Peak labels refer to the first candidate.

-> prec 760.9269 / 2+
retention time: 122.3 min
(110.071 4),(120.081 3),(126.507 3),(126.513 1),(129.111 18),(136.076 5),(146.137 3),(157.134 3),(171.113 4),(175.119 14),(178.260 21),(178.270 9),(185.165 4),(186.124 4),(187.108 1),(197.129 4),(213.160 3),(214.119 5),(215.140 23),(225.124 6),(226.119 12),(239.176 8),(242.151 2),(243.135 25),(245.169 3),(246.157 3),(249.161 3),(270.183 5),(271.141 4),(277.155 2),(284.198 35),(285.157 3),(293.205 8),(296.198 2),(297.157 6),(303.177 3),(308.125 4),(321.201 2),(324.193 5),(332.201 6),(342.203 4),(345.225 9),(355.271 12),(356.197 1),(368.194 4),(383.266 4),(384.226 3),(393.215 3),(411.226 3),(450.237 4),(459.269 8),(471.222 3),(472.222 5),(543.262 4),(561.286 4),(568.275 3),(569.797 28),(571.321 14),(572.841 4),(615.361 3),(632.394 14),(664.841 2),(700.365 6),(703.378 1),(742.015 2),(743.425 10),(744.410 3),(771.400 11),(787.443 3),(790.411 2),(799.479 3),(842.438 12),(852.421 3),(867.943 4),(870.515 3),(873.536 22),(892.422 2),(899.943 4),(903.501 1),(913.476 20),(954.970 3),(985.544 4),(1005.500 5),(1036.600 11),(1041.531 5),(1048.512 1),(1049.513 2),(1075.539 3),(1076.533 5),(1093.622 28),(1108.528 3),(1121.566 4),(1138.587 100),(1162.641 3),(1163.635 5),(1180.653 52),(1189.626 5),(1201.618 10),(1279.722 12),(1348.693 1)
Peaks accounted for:
175.12  y1
345.23  y3
571.32  y5
700.37  y6
771.40  y7
842.44  y8
913.48  y9
1041.53  y10
1138.59  y11
569.80  y11++
171.11  b2
284.20  b3
383.27  b4
1121.57  y11-NH3
561.29  y11-NH3++
355.27  a4
214.12  internal AAA
270.18  internal GLV
271.14  internal QAA
297.16  internal PQA
368.19  internal PQAA
568.28  internal PQAAAE
Candidates: {"IGLVPQAAAEPELGR": 0.99}
Modifications: none
Elemental formula: C67H113N19O21
Precursor mass error: +2.2 ppm
Matched intensity: 39%
Bond coverage: 11 of 14
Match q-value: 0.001
Organism: Rhizobium etli
Neutral mass: 1519.839 Da
Residues whose order the peaks leave open: I1-G2, P11-E12, L13-G14

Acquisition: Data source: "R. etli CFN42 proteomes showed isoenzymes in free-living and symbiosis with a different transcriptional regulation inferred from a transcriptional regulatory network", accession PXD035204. Derived from Rhizobium etli CFN 42. Recorded for this sample: strain: CFN42; material: free-living cells; setting: free-living culture; time: 6 h growth; medium: minimal medium with ammonium chloride and succinate. Enzymatic digestion was performed using trypsin. Note that the data were acquired on LTQ with HCD fragmentation.